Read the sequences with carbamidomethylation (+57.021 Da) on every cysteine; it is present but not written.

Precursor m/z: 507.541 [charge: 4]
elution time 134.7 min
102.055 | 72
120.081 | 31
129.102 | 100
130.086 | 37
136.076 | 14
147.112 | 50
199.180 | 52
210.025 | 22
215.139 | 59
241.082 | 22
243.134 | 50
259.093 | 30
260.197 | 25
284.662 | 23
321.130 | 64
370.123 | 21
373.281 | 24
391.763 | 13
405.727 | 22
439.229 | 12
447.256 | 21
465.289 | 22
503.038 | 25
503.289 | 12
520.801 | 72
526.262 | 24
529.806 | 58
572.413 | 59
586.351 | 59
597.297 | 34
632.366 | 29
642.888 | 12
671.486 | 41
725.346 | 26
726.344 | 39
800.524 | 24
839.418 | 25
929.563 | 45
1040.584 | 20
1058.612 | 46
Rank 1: QQKASAELIEEEVAKLLK 99%
Molecular formula: C89H155N23O30
Calculated monoisotopic mass: 2026.1310 Da
Intensity explained: 79%
Bonds covered: 10 of 17
Taxon: Homo sapiens
Neutral mass: 2026.135 Da
Order not fixed by the main ion series: Q1-E7, A14-K15
Annotation: imm. E at 102.06 | y1-H2O at 129.10 | y1-NH3 at 130.09 | y1 at 147.11 | int EL-CO at 215.14 | int EE-H2O at 241.08 | int EL at 243.13 | int EE at 259.09 | y2 at 260.20 | y3 at 373.28 | y7-H2O^2 at 391.76 | b4-NH3 at 439.23 | y8^2 at 465.29 | p-H2O^4 at 503.04 | p-NH3^4 at 503.29 | y9-H2O^2 at 520.80 | b5-NH3 at 526.26 | y9^2 at 529.81 | y5 at 572.41 | y10^2 at 586.35 | b6-NH3 at 597.30 | y11^2 at 642.89 | y6 at 671.49 | b7-H2O at 725.35 | b7-NH3 at 726.34 | y7 at 800.52 | b8-NH3 at 839.42 | y8 at 929.56 | y9-H2O at 1040.58 | y9 at 1058.61

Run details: Sample organism: Homo sapiens. Sample details: material: UPS1 protein standard spike-in; dose: 600 fmol UPS1; method: Q Exactive shotgun LC-MS/MS. Digestion was done with trypsin. MS/MS fragmentation: HCD.